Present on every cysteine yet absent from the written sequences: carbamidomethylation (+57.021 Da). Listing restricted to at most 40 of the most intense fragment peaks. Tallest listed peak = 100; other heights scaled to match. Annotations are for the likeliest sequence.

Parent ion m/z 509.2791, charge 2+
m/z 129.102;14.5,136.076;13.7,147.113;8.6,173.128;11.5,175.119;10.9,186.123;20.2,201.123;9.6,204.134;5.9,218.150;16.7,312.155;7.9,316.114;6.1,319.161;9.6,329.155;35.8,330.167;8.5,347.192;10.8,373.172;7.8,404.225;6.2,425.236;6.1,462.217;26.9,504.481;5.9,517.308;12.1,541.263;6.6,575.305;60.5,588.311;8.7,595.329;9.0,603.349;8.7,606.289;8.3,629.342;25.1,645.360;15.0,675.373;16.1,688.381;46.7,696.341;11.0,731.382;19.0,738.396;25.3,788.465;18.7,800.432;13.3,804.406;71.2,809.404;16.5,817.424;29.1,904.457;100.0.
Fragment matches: y1-H2O (129.102); y1 (147.113); a2 (173.128); b2 (201.123); y2 (218.150); b3-H2O (312.155); internal DEA (316.114); b3 (330.167); y3 (347.192); b4-H2O (425.236); y4 (462.217); y5 (575.305); y6 (688.381); y7 (817.424); y8 (904.457)
Top hit: LSELLDEAK
Confidence: almost certain
Modified residues: none | Chemical formula: C44H76N10O17 | Precursor error: +4.6 ppm | Cleavages seen: 8 of 8 | Observed mass: 1016.544 Da | Order taken from the database: none

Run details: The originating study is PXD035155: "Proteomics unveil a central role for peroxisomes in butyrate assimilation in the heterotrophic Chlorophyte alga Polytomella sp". In terms of species, the sample is from Polytomella sp. SAG 198.80. Protease used: trypsin. Which instrument? Q Exactive HF.